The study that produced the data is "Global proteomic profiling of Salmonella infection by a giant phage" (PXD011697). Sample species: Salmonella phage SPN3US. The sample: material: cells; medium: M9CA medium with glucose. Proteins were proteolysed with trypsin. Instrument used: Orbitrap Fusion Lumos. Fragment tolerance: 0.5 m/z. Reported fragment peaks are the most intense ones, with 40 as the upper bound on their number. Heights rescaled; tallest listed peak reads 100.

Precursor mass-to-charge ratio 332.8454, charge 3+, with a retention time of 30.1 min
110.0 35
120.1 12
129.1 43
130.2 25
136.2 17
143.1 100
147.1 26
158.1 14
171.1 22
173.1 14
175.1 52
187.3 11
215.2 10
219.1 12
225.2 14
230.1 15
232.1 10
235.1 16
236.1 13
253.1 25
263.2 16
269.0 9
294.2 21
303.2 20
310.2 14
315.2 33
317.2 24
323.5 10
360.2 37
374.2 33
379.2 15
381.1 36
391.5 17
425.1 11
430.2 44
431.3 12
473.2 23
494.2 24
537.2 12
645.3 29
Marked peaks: 175.1 [y1], 303.2 [y2], 360.2 [y3], 473.2 [y4], 645.3 [y6], 323.5 [y6²⁺], 215.2 [b2], 310.2 [b6-H2O²⁺], 110.0 [imm(H)]
Possible sequences: {"VDHGDIGKR": "secure"}
PTMs: none | Molecular formula: C41H69N15O14 | Calculated mass: 995.5148 Da | Mass error: -0.5 ppm | Explained intensity: 25% | Bond coverage: 6 of 8 | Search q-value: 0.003